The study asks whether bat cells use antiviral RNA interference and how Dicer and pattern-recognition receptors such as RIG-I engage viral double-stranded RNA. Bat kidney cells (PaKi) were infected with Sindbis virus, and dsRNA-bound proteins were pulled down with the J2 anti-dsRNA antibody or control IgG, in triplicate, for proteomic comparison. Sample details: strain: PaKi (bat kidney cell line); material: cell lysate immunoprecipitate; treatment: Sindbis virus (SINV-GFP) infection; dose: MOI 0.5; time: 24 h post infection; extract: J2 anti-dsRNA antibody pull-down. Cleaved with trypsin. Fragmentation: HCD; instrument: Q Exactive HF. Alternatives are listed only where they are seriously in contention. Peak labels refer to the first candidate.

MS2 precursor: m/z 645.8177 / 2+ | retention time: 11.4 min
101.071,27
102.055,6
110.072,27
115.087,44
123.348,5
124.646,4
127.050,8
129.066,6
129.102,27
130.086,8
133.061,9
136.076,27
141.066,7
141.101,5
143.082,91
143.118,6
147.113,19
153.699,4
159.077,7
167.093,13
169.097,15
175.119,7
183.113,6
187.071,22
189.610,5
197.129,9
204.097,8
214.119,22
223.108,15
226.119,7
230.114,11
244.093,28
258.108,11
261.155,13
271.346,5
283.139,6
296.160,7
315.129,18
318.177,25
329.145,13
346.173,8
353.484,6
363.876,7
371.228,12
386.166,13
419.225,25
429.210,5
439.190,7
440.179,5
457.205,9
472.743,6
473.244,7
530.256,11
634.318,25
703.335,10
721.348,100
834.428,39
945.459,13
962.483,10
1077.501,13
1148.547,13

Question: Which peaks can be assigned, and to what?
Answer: immonium Q = 101.07, a2 = 115.09, y1-H2O = 129.10, y1-NH3 = 130.09, internal TG-H2O = 141.07, b2 = 143.08, y1 = 147.11, internal TG = 159.08, internal AD = 187.07, b3 = 214.12, internal QT = 230.11, internal DQ = 244.09, internal AAD = 258.11, y2 = 261.16, internal ADQ = 315.13, y3 = 318.18, b4 = 329.15, internal AADQ = 386.17, y4 = 419.23, a5 = 429.21, b5-H2O = 439.19, b5-NH3 = 440.18, b5 = 457.21, y9-H2O²⁺ = 472.74, y9-H2O²⁺ isotope = 473.24, y5-NH3 = 530.26, y6 = 634.32, y7-H2O = 703.34, y7 = 721.35, y8 = 834.43, y9-NH3 = 945.46, y9 = 962.48, y11 = 1148.55

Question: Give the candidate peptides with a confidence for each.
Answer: AAADQISSQTGNK
Certainty: 99%
Close rivals: none in contention

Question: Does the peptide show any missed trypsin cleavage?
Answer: Zero.

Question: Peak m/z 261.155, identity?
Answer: m/z 261.155 is due to y2, that is, the last 2 residues (NK), charge 1+.

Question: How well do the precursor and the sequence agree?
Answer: The mass error is -0.2 ppm, as the calculated m/z is 645.8179.